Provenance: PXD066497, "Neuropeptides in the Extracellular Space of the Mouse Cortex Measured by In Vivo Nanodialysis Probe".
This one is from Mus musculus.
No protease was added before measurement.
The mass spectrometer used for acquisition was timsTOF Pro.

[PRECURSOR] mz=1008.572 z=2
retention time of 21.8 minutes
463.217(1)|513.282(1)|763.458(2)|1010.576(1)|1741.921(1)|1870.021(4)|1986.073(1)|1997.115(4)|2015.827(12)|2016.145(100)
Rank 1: GSGFAAPFFIVRHQLLKK (prob. 60%)
Annotation: 763.46 (y12++), 1741.92 (b16), 1870.02 (b17), 2016.15 (precursor)